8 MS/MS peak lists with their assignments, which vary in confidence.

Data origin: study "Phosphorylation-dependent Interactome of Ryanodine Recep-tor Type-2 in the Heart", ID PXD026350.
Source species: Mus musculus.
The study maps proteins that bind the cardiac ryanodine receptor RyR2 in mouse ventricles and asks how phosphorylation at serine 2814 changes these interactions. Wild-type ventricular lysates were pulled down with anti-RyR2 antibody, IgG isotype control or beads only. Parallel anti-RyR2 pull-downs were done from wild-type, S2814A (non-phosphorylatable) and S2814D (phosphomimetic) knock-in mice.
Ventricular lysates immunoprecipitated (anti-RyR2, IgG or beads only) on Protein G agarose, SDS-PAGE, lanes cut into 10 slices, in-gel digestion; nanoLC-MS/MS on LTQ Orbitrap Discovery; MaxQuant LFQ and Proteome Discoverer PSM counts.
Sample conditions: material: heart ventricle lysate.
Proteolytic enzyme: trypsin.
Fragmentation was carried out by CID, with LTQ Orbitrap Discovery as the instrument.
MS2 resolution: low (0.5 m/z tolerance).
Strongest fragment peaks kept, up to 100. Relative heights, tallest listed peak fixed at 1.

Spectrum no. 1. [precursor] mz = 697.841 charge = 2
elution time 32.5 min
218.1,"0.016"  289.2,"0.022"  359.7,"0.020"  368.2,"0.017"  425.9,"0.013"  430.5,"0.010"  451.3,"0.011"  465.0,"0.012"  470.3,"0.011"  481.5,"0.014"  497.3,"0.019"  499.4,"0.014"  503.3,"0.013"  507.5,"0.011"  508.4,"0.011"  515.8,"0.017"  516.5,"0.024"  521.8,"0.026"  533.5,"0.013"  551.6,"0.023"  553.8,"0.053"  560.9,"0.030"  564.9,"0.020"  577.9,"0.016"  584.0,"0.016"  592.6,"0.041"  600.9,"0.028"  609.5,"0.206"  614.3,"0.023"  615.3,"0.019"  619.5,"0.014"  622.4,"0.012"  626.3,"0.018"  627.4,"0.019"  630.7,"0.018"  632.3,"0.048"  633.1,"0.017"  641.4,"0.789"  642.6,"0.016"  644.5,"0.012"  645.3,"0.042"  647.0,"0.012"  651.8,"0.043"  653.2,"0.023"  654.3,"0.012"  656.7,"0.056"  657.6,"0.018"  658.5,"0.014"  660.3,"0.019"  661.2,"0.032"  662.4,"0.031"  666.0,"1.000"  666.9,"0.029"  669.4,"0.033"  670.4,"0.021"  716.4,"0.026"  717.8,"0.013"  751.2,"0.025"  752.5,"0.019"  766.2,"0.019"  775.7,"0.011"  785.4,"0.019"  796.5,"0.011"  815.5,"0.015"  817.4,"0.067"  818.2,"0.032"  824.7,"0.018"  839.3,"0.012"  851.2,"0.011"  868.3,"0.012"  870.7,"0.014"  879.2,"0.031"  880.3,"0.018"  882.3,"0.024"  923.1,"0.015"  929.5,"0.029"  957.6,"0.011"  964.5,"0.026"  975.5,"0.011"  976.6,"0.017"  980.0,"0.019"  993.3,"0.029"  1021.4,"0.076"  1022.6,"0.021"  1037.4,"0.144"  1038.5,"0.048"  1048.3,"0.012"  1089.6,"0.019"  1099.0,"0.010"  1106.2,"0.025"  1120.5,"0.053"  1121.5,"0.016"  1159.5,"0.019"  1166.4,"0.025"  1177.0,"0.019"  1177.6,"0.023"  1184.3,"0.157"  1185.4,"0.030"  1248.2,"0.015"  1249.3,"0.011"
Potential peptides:
1. LPM[+15.9949]GM[+31.9898]TAENLAAK - 90%
Bonds covered: 10 of 12
Neutral mass: 1393.667 Da
Stretches of unproven order: G4-M5, A12-K13
Peak assignments: 289.2 is y3; 641.4 is y12 2+; 645.3 is y6; 661.2 is b6-H2O; 716.4 is y7; 817.4 is y8; 818.2 is y8 iso1; 879.2 is b8; 880.3 is b8 iso1; 993.3 is b9; 1037.4 is y10; 1038.5 is y10 iso1; 1106.2 is b10; 1166.4 is y11-H2O; 1177.6 is b11; 1184.3 is y11; 1185.4 is y11 iso1

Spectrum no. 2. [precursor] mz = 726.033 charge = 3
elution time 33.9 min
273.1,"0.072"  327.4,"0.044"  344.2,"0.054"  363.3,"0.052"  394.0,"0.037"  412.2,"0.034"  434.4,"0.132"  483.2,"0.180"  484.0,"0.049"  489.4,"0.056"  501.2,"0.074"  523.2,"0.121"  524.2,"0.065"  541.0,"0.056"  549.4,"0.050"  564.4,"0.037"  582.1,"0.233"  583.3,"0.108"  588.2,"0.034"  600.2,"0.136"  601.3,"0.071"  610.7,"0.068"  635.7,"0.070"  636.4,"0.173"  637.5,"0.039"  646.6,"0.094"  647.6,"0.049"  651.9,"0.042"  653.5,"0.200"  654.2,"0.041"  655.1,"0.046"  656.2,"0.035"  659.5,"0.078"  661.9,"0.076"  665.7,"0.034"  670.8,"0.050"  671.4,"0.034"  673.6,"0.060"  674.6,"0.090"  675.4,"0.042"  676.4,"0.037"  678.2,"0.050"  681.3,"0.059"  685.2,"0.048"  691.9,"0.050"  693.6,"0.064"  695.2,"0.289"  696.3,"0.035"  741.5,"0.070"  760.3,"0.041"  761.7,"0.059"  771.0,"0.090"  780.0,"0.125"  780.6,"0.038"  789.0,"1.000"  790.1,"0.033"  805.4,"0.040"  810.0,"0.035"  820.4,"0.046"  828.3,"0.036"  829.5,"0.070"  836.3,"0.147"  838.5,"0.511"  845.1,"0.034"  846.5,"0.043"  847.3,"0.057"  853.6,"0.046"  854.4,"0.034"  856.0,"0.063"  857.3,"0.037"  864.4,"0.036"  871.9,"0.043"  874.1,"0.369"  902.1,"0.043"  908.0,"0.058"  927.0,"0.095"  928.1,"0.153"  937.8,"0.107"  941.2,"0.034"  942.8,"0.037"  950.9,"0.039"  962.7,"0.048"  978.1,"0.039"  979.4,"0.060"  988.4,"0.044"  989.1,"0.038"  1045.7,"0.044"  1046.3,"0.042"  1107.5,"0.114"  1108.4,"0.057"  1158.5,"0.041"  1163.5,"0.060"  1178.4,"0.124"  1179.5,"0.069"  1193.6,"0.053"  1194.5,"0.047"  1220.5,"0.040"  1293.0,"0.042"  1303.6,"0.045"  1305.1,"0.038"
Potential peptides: unknown
Neutral mass: 2175.077 Da

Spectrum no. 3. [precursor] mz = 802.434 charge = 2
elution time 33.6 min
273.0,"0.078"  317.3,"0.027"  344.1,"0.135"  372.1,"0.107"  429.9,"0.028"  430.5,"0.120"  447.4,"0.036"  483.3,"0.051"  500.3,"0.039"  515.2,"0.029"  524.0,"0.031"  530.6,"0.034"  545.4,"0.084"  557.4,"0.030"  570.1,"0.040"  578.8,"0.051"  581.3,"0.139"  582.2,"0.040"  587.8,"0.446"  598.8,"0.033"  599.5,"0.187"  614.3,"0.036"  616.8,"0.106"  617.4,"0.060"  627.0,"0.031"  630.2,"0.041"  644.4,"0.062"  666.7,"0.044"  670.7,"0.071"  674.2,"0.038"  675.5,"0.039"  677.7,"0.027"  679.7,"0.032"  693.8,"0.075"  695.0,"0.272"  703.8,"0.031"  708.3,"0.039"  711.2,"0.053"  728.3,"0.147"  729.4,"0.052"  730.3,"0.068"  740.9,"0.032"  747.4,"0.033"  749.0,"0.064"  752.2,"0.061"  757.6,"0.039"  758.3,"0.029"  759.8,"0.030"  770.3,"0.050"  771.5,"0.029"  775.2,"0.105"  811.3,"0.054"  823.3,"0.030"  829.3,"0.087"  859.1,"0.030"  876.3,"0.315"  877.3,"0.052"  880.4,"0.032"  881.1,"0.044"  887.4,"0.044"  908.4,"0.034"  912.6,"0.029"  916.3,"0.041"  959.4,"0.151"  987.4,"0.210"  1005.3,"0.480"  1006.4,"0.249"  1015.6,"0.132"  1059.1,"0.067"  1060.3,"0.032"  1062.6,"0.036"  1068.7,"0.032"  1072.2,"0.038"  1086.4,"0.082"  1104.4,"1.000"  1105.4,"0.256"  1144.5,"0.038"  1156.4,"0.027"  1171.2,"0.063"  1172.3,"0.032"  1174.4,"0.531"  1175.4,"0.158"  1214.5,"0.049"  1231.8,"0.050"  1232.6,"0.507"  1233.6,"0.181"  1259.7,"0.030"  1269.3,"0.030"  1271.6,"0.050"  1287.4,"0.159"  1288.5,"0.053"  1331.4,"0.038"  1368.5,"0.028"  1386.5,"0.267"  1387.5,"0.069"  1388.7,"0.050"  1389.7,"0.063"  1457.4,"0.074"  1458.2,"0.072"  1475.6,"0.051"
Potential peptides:
1. [+57.0215]-SAGVKVETTEDLVAK - 90%
Bonds covered: 12 of 14
Neutral mass: 1602.853 Da
Stretches of unproven order: S1-A2, A14-K15
Peak assignments: 273.0 is b3; 317.3 is y3; 344.1 is a4; 372.1 is b4; 483.3 is b5-NH3; 500.3 is b5; 545.4 is y5; 581.3 is b6-H2O; 587.8 is b11 2+; 599.5 is b6; 616.8 is y11 2+; 674.2 is y6; 695.0 is y13 2+; 711.2 is b7-NH3; 728.3 is b7; 729.4 is b7 iso1; 758.3 is y7-NH3; 775.2 is y7; 811.3 is b8-H2O; 829.3 is b8; 876.3 is y8; 877.3 is y8 iso1; 987.4 is y9-H2O; 1005.3 is y9; 1006.4 is y9 iso1; 1086.4 is y10-H2O; 1104.4 is y10; 1105.4 is y10 iso1; 1156.4 is b11-H2O; 1174.4 is b11; 1175.4 is b11 iso1; 1214.5 is y11-H2O; 1232.6 is y11; 1233.6 is y11 iso1; 1287.4 is b12; 1288.5 is b12 iso1; 1368.5 is b13-H2O; 1386.5 is b13; 1387.5 is b13 iso1

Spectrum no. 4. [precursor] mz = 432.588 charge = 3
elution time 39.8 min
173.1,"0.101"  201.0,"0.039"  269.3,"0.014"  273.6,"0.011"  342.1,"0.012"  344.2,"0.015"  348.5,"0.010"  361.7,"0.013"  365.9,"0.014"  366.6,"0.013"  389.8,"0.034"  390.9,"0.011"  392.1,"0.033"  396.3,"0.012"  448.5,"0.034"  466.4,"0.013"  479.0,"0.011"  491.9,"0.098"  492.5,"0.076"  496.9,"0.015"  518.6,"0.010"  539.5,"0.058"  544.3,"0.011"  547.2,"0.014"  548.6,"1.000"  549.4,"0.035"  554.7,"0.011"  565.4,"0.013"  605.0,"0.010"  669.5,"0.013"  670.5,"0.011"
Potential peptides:
1. SIISLLDKH[+57.0215]GR - 45%
2. SIISLLD[+57.0215]KHGR - 15%
3. SIISLLDK[+57.0215]HGR - 10%
Neutral mass: 1294.742 Da
Peak assignments for the first candidate: 173.1 is a2; 392.1 is y6 2+; 448.5 is y7 2+; 491.9 is y8 2+; 539.5 is y9-H2O 2+; 548.6 is y9 2+

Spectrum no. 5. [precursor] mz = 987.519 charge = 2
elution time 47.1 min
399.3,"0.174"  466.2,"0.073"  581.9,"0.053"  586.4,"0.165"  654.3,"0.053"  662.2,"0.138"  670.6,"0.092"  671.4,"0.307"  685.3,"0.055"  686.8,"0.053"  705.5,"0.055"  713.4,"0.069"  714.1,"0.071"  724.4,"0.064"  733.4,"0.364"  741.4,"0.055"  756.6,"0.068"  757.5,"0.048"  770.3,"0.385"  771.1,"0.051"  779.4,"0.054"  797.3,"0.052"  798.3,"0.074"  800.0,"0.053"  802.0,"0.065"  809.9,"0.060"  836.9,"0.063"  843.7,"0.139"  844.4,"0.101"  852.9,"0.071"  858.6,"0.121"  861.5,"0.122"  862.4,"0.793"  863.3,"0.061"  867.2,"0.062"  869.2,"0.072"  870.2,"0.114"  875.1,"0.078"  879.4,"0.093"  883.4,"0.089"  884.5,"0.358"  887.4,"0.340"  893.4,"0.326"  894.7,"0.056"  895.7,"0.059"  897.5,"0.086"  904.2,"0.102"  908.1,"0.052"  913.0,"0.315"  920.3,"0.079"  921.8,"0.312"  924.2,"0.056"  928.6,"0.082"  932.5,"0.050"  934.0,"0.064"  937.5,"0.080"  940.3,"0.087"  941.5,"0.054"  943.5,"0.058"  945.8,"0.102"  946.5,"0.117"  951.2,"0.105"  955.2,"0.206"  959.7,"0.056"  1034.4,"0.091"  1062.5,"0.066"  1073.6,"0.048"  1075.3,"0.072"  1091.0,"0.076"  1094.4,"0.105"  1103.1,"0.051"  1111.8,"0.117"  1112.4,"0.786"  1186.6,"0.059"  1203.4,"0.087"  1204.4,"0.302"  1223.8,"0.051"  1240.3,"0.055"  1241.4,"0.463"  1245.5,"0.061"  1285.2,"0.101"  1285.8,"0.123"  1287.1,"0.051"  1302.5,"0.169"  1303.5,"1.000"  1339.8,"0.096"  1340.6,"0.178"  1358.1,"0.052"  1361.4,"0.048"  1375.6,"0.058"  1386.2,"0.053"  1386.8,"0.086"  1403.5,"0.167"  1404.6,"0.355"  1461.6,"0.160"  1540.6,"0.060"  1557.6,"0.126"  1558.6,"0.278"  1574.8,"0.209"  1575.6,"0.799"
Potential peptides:
1. SISKAM[+15.9949]VEN[+0.9840]GGLVTGNPLGI - 95%
Bonds covered: 14 of 19
Neutral mass: 1973.023 Da
Stretches of unproven order: S1-I2, K4-M6, N9-G10, P17-L18
Peak assignments: 654.3 is y7-NH3; 671.4 is y7; 733.4 is b7; 770.3 is y8; 771.1 is y8 iso1; 843.7 is y17 2+; 862.4 is b8; 863.3 is b8 iso1; 883.4 is y9; 887.4 is y18 2+; 893.4 is b18 2+; 921.8 is b19 2+; 940.3 is y10; 1034.4 is b10; 1094.4 is y12-H2O; 1112.4 is y12; 1186.6 is b12-H2O; 1204.4 is b12; 1241.4 is y13; 1303.5 is b13; 1340.6 is y14; 1404.6 is b14; 1461.6 is b15; 1540.6 is y16-H2O; 1557.6 is b16-H2O; 1558.6 is y16 or b16-NH3; 1575.6 is b16

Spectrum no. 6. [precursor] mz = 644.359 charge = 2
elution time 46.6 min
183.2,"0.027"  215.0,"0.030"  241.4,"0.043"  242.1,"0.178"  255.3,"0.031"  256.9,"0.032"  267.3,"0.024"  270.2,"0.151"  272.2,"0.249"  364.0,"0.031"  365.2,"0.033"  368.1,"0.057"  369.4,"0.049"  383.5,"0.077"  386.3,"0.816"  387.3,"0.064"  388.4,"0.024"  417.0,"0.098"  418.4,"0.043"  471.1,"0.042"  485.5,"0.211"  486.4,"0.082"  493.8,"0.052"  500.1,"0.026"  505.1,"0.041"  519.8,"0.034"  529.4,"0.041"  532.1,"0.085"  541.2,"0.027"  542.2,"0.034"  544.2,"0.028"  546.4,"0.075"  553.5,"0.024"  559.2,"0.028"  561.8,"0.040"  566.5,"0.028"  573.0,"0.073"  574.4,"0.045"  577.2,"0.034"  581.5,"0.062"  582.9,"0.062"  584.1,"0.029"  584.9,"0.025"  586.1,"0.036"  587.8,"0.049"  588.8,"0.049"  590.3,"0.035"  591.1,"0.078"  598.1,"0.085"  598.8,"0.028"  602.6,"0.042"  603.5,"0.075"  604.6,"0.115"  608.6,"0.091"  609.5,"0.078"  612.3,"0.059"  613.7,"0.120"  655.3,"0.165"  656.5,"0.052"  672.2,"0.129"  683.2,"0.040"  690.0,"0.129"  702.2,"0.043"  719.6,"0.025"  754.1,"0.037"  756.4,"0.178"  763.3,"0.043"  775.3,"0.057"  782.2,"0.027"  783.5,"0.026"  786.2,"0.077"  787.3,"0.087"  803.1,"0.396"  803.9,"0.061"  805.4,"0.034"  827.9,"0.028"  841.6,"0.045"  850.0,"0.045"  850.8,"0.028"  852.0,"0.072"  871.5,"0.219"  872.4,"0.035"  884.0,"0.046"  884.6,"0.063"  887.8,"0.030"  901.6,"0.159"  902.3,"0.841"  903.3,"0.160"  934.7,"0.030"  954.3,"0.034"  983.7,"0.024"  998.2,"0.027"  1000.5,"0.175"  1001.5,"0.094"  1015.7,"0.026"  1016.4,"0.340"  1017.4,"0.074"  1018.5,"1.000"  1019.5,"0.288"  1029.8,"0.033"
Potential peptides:
1. [+57.0215]-VLFDTGLVNPR - 90%
Bonds covered: 8 of 10
Neutral mass: 1286.703 Da
Stretches of unproven order: V1-L2, P10-R11
Peak assignments: 242.1 is a2; 270.2 is b2; 272.2 is y2; 386.3 is y3; 387.3 is y3 iso1; 417.0 is b3; 532.1 is b4; 598.1 is y5; 655.3 is y6; 656.5 is y6 iso1; 672.2 is b6-H2O; 756.4 is y7; 803.1 is b7; 871.5 is y8; 872.4 is y8 iso1; 902.3 is b8; 903.3 is b8 iso1; 1000.5 is y9-H2O; 1001.5 is y9-H2O iso1; 1016.4 is b9; 1017.4 is b9 iso1; 1018.5 is y9; 1019.5 is y9 iso1

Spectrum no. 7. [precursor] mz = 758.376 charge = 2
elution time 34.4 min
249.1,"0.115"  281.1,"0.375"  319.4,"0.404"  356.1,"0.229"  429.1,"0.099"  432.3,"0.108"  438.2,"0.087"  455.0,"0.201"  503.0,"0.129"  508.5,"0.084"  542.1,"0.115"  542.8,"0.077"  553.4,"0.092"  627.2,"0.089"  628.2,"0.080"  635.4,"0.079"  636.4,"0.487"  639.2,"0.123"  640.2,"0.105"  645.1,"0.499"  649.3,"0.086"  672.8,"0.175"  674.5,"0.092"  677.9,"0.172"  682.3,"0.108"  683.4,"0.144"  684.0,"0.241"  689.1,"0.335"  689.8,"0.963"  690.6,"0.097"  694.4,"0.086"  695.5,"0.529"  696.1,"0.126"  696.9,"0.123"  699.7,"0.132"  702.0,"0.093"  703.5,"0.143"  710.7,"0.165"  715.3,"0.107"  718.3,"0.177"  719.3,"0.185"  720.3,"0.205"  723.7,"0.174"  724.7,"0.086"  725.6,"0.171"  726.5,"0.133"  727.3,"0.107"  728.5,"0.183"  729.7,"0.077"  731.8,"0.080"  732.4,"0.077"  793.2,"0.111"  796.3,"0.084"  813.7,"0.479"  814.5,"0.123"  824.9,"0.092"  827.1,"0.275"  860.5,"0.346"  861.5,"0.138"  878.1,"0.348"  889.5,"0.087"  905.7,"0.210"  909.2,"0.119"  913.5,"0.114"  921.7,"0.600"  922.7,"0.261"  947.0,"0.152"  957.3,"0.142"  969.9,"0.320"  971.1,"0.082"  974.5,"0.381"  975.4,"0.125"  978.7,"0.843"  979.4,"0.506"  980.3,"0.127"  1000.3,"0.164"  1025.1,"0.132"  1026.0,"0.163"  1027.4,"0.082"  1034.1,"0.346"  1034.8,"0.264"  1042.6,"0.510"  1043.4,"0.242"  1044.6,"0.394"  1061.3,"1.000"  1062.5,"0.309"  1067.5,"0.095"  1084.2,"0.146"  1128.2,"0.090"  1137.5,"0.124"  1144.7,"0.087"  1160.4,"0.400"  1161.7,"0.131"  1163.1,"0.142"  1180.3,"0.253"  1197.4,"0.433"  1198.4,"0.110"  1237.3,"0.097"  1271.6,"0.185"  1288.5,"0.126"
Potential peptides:
1. [+57.0215]-GIQVSNNGPC[+57.0215]LGSR - 65%
Neutral mass: 1514.737 Da
Peak assignments: 356.1 is b3; 432.3 is y4; 438.2 is b4-NH3; 455.0 is b4; 542.1 is b5; 639.2 is b6-NH3; 645.1 is y12 2+; 689.1 is y6; 827.1 is b8; 860.5 is y8; 861.5 is y8 iso1; 974.5 is y9; 975.4 is y9 iso1; 1061.3 is y10; 1062.5 is y10 iso1; 1084.2 is b10; 1160.4 is y11; 1180.3 is b11-NH3; 1197.4 is b11; 1198.4 is b11 iso1; 1288.5 is y12

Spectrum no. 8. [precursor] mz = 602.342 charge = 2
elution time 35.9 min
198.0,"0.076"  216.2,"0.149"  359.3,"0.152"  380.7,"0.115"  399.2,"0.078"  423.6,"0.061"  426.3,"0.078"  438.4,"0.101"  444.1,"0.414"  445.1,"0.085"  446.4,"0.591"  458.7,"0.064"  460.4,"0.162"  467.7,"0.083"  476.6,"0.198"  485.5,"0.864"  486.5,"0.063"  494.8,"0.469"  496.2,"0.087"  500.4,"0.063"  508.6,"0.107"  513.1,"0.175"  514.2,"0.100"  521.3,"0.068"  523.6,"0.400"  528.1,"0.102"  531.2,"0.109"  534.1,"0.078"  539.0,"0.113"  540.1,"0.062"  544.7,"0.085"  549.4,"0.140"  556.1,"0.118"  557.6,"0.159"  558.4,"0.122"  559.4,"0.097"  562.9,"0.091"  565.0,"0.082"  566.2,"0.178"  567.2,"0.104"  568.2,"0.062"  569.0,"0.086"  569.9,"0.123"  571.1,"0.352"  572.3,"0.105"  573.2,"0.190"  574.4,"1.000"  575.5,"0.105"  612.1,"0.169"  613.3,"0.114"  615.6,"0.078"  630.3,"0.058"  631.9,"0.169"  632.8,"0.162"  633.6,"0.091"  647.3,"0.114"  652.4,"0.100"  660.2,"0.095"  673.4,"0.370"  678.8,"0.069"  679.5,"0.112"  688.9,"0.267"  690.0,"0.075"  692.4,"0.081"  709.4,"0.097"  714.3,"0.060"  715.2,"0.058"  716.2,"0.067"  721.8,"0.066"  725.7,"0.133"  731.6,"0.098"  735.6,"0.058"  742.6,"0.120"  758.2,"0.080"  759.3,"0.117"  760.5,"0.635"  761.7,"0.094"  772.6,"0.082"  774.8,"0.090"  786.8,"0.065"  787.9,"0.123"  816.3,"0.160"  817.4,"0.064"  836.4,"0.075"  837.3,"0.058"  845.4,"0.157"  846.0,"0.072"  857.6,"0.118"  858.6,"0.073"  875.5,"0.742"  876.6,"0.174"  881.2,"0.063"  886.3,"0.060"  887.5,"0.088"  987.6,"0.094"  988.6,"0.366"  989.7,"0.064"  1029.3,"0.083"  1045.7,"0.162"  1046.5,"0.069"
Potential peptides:
1. [+57.0215]-TGLDSVKSALR - 80%
Neutral mass: 1202.669 Da
Peak assignments: 198.0 is b2-H2O; 216.2 is b2; 359.3 is y3; 426.3 is b4-H2O; 438.4 is y8 2+; 444.1 is b4; 445.1 is b4 iso1; 446.4 is y4; 494.8 is y9 2+; 523.6 is y10 2+; 531.2 is b5; 574.4 is y5; 575.5 is y5 iso1; 630.3 is b6; 673.4 is y6; 758.2 is b7; 760.5 is y7; 761.7 is y7 iso1; 845.4 is b8; 875.5 is y8; 876.6 is y8 iso1; 988.6 is y9; 989.7 is y9 iso1; 1045.7 is y10